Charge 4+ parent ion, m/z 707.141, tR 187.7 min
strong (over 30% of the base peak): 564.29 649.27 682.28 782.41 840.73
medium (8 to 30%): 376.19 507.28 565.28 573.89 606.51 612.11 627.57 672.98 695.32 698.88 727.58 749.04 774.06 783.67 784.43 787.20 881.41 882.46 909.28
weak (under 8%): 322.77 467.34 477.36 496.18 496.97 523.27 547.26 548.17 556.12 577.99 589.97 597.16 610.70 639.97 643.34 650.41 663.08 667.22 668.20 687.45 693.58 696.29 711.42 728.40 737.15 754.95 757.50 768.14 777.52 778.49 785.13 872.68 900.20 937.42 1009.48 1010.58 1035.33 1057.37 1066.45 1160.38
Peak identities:
y1+: 376.19
y2+: 507.28
y3+: 564.29
y4+: 695.32
y5+: 782.41
y6+: 881.41
y7+: 1009.48
y8++: 573.89
y12++: 787.20
b4+: 757.50
b9++: 627.57
b11++: 727.58
b12++: 783.67
b13++: 840.73
b14++: 909.28
b14+++: 606.51
b15+++: 649.27
b16+++: 682.28
b19+++: 774.06
y3-NH3+: 547.26
y3+ M+1: 565.28
y4+ M+1: 696.29
y6+ M+1: 882.46
y7+ M+1: 1010.58
Call: (tmt)-REEIPVSNVAELLHQVSMGMK(tmt) - 99%
PTMs: a TMT 6/10/11-plex tag on the N-terminus and a TMT 6/10/11-plex tag on K21 | Molecular formula: C117[13C]8H211N31[15N]2O36S2 | Explained intensity: 68% | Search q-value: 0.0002 | Source protein: Tyrosine-protein kinase ZAP-70 (ZAP70, P43403) | Residues: 430-450 | Organism: Homo sapiens

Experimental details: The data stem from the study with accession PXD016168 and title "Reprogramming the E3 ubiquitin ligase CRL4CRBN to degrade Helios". This one is from Homo sapiens. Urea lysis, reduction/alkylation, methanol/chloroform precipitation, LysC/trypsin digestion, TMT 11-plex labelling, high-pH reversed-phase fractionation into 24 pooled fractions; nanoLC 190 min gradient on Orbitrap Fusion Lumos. Sample details: run type: fraction series; strain: Jurkat; material: cells; health: T-cell acute lymphoblastic leukemia cell line; time: 4 hours; tmt channels: vehicle (DMSO) x3, ALV1 1 µM, ALV2 1 µM; fraction: 1. Proteolytic enzyme: trypsin. Fragmentation by CID; spectra measured on Orbitrap Fusion Lumos. The fragment scans are low resolution (about ±0.5 m/z).